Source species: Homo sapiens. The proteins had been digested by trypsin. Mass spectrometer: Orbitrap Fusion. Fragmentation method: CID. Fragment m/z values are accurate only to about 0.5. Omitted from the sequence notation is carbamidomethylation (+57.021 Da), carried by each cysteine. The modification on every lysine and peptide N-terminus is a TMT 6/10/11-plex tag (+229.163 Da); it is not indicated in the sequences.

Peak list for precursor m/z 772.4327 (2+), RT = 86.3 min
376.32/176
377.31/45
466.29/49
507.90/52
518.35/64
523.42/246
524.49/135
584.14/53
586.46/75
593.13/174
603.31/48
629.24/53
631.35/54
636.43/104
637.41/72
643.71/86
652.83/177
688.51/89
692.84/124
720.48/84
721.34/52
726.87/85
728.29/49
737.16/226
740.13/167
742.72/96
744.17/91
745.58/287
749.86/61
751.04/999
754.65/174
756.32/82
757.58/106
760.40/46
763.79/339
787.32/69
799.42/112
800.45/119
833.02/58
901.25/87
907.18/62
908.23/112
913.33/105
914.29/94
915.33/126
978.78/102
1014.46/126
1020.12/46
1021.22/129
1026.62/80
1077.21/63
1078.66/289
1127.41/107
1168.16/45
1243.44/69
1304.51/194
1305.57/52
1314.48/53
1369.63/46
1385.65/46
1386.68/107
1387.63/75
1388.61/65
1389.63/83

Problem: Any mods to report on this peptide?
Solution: No modification to report.

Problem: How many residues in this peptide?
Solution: Length: 13 residues.

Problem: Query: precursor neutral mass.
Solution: Computed: 1542.851 Da. Method: (m/z − 1.00728) × 2.

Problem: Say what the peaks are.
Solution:
- 913.33: y9
- 1026.62: y10
- 1243.44: y12
- 518.35: b3
- 631.35: b4
- 787.32: b6
- 901.25: b7
- 1014.46: b8
- 1127.41: b9
- 1369.63: b12
- 603.31: a4
- 763.79: precursor-H2O++

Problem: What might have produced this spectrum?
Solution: AGCLGVNLIGANR
Est. probability: 0.99